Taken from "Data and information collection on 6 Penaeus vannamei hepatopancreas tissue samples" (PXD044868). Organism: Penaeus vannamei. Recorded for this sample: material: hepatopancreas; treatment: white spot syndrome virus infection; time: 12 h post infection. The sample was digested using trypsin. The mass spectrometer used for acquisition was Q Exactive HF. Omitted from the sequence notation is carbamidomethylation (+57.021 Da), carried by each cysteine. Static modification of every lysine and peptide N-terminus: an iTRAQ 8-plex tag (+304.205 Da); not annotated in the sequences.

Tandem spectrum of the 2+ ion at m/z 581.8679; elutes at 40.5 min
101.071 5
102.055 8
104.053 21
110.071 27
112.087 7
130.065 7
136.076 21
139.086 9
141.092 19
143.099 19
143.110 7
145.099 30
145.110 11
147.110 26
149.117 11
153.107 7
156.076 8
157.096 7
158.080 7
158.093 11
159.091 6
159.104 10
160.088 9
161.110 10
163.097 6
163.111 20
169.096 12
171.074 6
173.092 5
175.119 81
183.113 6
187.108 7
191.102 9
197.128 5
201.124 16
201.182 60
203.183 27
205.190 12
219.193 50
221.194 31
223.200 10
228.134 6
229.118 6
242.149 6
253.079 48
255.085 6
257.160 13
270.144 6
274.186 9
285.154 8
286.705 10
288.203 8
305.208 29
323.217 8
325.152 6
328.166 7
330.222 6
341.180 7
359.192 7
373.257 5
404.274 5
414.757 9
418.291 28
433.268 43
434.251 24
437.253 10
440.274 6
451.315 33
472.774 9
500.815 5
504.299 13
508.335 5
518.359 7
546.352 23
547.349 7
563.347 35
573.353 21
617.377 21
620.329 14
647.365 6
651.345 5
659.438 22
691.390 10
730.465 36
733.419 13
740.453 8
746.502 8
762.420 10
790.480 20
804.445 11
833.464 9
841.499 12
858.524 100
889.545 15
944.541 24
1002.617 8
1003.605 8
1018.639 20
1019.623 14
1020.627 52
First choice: QLIMVVR
Reliability: very high, 99%
Other candidates: none in contention
Elemental formula: C45[13C]7H95N14[15N]O12S; Theoretical neutral mass: 1161.7211 Da; Precursor mass error: +0.2 ppm; Explained intensity: 23%; Observed mass: 1161.721 Da; Residues whose order the peaks leave open: none
Fragment annotation: 101.071 is imm(Q), 104.053 is imm(M), 112.087 is imm(R-NH3), 158.093 is y1-NH3, 175.119 is y1, 257.160 is y2-NH3, 274.186 is y2, 373.257 is y3, 433.268 is b1, 504.299 is y4, 518.359 is a2, 546.352 is b2, 573.353 is prec-NH3++, 617.377 is y5, 659.438 is b3, 730.465 is y6, 790.480 is b4, 889.545 is b5
Apparently also in the isolation window: ISEGAAMQVDYVR, 3+, precursor 581.64. Ions: 437.253 is y3, 651.345 is y5, 691.390 is b4, 833.464 is b6